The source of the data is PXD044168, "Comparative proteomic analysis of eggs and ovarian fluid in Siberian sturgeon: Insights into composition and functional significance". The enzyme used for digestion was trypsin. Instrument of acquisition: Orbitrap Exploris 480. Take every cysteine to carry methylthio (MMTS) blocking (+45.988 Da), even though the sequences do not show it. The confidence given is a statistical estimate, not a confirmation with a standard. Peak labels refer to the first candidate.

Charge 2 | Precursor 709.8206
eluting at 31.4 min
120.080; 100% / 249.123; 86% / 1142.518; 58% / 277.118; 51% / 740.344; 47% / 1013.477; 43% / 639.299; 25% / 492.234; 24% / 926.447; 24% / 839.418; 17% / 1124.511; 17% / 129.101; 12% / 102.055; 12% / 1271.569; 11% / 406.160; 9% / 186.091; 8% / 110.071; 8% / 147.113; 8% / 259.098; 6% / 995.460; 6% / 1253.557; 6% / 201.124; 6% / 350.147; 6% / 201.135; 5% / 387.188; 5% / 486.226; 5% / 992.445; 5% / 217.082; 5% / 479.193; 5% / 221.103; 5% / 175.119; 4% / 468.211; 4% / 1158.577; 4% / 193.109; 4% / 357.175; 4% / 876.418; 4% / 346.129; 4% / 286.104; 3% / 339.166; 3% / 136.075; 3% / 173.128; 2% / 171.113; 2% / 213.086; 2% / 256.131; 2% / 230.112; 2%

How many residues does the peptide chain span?
12 residues in total.

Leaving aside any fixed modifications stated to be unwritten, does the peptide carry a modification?
Negative.

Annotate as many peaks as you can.
- y1+ +K, 147.113
- y4+ +SEE, 492.234
- y5+ +F, 639.299
- y6+ +T, 740.344
- y7+ +V, 839.418
- y8+ +S, 926.447
- y9+ +S, 1013.477
- y10+ +E, 1142.518
- y11+ +E, 1271.569
- b2+ +FE, 277.118
- b3+ +E, 406.160
- y1-H2O+, 129.101
- y3-H2O+, 387.188
- y9-H2O+, 995.460
- y10-H2O+, 1124.511
- y11-H2O+, 1253.557
- a2+, 249.123
- internal-VT-CO, 173.128
- internal-VT, 201.124
- internal-ES, 217.082
- immonium E, 102.055
- immonium F, 120.080

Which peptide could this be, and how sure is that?
FEESSVTFSEEK (99%)